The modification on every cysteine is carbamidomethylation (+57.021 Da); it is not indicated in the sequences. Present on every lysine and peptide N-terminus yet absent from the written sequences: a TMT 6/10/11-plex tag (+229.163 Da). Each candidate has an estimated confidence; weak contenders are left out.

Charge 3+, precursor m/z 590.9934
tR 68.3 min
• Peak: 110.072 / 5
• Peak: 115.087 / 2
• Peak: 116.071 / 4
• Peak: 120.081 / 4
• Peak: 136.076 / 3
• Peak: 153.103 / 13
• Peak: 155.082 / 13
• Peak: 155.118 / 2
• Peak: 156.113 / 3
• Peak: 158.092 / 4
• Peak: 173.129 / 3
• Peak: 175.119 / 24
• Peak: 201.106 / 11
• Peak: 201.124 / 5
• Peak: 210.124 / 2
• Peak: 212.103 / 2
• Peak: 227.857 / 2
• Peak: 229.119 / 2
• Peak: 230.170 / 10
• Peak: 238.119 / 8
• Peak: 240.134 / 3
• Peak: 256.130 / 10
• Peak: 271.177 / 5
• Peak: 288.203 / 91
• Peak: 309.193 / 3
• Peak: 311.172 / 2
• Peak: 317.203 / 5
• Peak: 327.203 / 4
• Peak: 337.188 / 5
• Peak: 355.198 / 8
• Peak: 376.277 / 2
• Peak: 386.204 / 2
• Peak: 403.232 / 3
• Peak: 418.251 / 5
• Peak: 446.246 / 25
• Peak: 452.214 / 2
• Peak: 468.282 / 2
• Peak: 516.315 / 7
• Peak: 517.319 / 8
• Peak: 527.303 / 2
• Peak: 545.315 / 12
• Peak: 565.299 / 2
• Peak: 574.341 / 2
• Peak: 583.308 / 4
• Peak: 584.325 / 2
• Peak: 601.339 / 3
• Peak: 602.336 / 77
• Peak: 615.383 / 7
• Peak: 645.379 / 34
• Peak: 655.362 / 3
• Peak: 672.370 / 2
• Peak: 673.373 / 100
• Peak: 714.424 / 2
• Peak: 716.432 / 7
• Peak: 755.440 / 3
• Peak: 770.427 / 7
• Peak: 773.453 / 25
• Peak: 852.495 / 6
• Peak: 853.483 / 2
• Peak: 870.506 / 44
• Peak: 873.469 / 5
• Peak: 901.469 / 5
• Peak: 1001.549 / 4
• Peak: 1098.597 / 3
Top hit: SEVGAPMPGTVIDIR, probability 99%
Monoisotopic mass: 1769.9549 Da; Intensity explained: 88%; Backbone bonds with an ion: 14 of 14; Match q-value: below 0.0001; Observed mass: 1769.958 Da
Ion assignments:
• Peak: 110.072 / 5 "?"
• Peak: 115.087 / 2 "?"
• Peak: 116.071 / 4 "?"
• Peak: 120.081 / 4 "?"
• Peak: 136.076 / 3 "?"
• Peak: 153.103 / 13 "?"
• Peak: 155.082 / 13 "internal-PG"
• Peak: 155.118 / 2 "?"
• Peak: 156.113 / 3 "?"
• Peak: 158.092 / 4 "y1-NH3"
• Peak: 173.129 / 3 "internal-TV-CO"
• Peak: 175.119 / 24 "y1"
• Peak: 201.106 / 11 "?"
• Peak: 201.124 / 5 "internal-TV"
• Peak: 210.124 / 2 "?"
• Peak: 212.103 / 2 "?"
• Peak: 227.857 / 2 "?"
• Peak: 229.119 / 2 "internal-EV"
• Peak: 230.170 / 10 "intact tag"
• Peak: 238.119 / 8 "internal-PGT-H2O"
• Peak: 240.134 / 3 "?"
• Peak: 256.130 / 10 "internal-PGT"
• Peak: 271.177 / 5 "y2-NH3"
• Peak: 288.203 / 91 "y2"
• Peak: 309.193 / 3 "?"
• Peak: 311.172 / 2 "?"
• Peak: 317.203 / 5 "b1"
• Peak: 327.203 / 4 "?"
• Peak: 337.188 / 5 "?"
• Peak: 355.198 / 8 "internal-PGTV"
• Peak: 376.277 / 2 "?"
• Peak: 386.204 / 2 "y3-NH3"
• Peak: 403.232 / 3 "y3"
• Peak: 418.251 / 5 "a2"
• Peak: 446.246 / 25 "b2"
• Peak: 452.214 / 2 "?"
• Peak: 468.282 / 2 "internal-PGTVI"
• Peak: 516.315 / 7 "y4"
• Peak: 517.319 / 8 "a3"
• Peak: 527.303 / 2 "b3-H2O"
• Peak: 545.315 / 12 "b3"
• Peak: 565.299 / 2 "?"
• Peak: 574.341 / 2 "a4"
• Peak: 583.308 / 4 "internal-PGTVID"
• Peak: 584.325 / 2 "b4-H2O"
• Peak: 601.339 / 3 "?"
• Peak: 602.336 / 77 "b4"
• Peak: 615.383 / 7 "y5"
• Peak: 645.379 / 34 "a5"
• Peak: 655.362 / 3 "b5-H2O"
• Peak: 672.370 / 2 "?"
• Peak: 673.373 / 100 "b5"
• Peak: 714.424 / 2 "?"
• Peak: 716.432 / 7 "y6"
• Peak: 755.440 / 3 "y7-H2O"
• Peak: 770.427 / 7 "b6"
• Peak: 773.453 / 25 "y7"
• Peak: 852.495 / 6 "y8-H2O"
• Peak: 853.483 / 2 "y8-NH3"
• Peak: 870.506 / 44 "y8"
• Peak: 873.469 / 5 "a7"
• Peak: 901.469 / 5 "b7"
• Peak: 1001.549 / 4 "y9"
• Peak: 1098.597 / 3 "y10"

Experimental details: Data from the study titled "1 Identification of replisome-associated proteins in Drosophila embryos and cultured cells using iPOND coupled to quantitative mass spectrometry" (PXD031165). The sample derives from Drosophila melanogaster. Experimental condition: extract: iPOND streptavidin pull-down of EdU-labelled nascent chromatin; multiplexed conditions: EdU pulse and thymidine chase replicates. For digestion, trypsin was used. The fragmentation method was HCD.